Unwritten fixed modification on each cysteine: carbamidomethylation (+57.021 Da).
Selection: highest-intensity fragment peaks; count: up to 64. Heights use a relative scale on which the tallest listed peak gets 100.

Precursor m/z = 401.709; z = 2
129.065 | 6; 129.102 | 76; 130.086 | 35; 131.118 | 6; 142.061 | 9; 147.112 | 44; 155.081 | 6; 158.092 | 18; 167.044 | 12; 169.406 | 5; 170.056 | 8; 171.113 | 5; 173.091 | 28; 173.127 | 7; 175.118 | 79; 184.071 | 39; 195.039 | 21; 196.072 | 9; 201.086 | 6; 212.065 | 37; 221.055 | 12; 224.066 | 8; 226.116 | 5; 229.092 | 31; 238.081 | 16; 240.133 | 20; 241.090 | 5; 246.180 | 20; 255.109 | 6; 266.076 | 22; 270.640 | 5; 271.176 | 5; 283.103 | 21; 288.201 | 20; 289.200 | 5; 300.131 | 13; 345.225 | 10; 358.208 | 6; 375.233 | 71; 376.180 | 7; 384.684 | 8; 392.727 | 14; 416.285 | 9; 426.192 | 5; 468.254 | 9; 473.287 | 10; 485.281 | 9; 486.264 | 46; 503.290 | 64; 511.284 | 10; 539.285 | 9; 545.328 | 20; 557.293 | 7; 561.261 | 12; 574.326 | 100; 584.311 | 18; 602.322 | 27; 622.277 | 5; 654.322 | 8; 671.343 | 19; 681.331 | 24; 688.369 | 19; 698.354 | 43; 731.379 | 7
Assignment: NNAQSIR - 0.99
Molecular formula: C31H55N13O12 | Theoretical neutral mass: 801.4093 Da | Backbone bonds with an ion: 6 of 6 | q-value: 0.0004 | Taxon: Homo sapiens | Observed mass: 801.403 Da | Order not fixed by the main ion series: none
Fragment matches: 175.118: y1+ +R; 288.201: y2+ +I; 375.233: y3+ +S; 503.290: y4+ +Q; 574.326: y5+ +A; 688.369: y6+ +N; 229.092: b2+ +NN; 300.131: b3+ +A; 158.092: y1-NH3+; 271.176: y2-NH3+; 358.208: y3-NH3+; 485.281: y4-H2O+; 486.264: y4-NH3+; 671.343: y6-NH3+; 212.065: b2-NH3+; 283.103: b3-NH3+

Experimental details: Sample organism: Homo sapiens. The study looks for interaction partners that may mediate oncogenesis driven by the FGFR3-TACC3 fusion in lung cancer. FLAG immunoprecipitates from A549 cells expressing FGFR3 or one of two FGFR3-TACC3 fusion variants (FTS, FTL) were analysed by label-free quantitative proteomics. Sample details: strain: A549; material: cell lysate immunoprecipitate; extract: anti-FLAG immunoprecipitation. The enzyme used for digestion was trypsin. MS instrument: Orbitrap Exploris 480 | fragmentation: HCD.